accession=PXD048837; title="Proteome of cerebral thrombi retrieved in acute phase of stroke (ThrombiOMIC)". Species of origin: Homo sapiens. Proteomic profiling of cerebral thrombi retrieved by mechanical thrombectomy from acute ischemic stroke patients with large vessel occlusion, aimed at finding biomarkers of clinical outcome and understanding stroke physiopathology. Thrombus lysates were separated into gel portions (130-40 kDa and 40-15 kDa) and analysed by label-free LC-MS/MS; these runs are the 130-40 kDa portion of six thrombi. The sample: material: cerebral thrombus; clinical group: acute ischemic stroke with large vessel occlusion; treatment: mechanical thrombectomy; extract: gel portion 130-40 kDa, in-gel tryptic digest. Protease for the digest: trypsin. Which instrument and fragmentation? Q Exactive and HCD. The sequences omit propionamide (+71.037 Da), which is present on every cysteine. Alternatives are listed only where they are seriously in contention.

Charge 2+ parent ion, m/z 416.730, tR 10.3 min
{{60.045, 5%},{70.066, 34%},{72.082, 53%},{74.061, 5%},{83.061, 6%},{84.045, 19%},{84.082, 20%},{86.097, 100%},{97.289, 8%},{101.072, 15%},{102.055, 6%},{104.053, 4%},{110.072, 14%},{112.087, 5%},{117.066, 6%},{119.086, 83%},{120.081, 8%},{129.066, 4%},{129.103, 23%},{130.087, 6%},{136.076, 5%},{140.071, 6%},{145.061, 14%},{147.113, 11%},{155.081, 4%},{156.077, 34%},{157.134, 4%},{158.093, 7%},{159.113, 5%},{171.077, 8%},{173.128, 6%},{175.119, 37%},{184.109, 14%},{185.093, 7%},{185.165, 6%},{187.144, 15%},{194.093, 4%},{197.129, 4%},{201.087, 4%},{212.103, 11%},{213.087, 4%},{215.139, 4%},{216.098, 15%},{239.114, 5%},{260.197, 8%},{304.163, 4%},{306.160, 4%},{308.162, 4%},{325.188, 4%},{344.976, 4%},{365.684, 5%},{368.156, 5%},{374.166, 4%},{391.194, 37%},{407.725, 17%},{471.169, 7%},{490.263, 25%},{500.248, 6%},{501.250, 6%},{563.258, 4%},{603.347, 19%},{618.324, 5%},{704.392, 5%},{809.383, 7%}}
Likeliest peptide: QTLVSER
How sure: 99%
PTMs: none; Formula: C34H61N11O13; Source protein: Spectrin beta chain, erythrocytic (SPTB, P11277); Protein positions: 940-946; Organism: Homo sapiens; Neutral mass: 831.445 Da; Order taken from the database: none
Ions assigned:
{{60.045, 5%} = imm S,{70.066, 34%} = none,{72.082, 53%} = imm V,{74.061, 5%} = imm T,{83.061, 6%} = none,{84.045, 19%} = imm E-H2O,{84.082, 20%} = none,{86.097, 100%} = imm L/I,{97.289, 8%} = none,{101.072, 15%} = a1,{102.055, 6%} = imm E,{104.053, 4%} = none,{110.072, 14%} = none,{112.087, 5%} = imm R-NH3,{117.066, 6%} = none,{119.086, 83%} = none,{120.081, 8%} = none,{129.066, 4%} = none,{129.103, 23%} = none,{130.087, 6%} = none,{136.076, 5%} = none,{140.071, 6%} = none,{145.061, 14%} = none,{147.113, 11%} = none,{155.081, 4%} = none,{156.077, 34%} = none,{157.134, 4%} = none,{158.093, 7%} = y1-NH3,{159.113, 5%} = none,{171.077, 8%} = none,{173.128, 6%} = none,{175.119, 37%} = y1,{184.109, 14%} = none,{185.093, 7%} = none,{185.165, 6%} = none,{187.144, 15%} = int. TL-CO,{194.093, 4%} = none,{197.129, 4%} = int. TL-H2O,{201.087, 4%} = none,{212.103, 11%} = b2-H2O,{213.087, 4%} = b2-NH3,{215.139, 4%} = int. TL,{216.098, 15%} = none,{239.114, 5%} = none,{260.197, 8%} = none,{304.163, 4%} = y2,{306.160, 4%} = none,{308.162, 4%} = none,{325.188, 4%} = b3-H2O,{344.976, 4%} = none,{365.684, 5%} = none,{368.156, 5%} = none,{374.166, 4%} = y3-NH3,{391.194, 37%} = y3,{407.725, 17%} = p-H2O++,{471.169, 7%} = none,{490.263, 25%} = y4,{500.248, 6%} = none,{501.250, 6%} = none,{563.258, 4%} = none,{603.347, 19%} = y5,{618.324, 5%} = none,{704.392, 5%} = y6,{809.383, 7%} = none}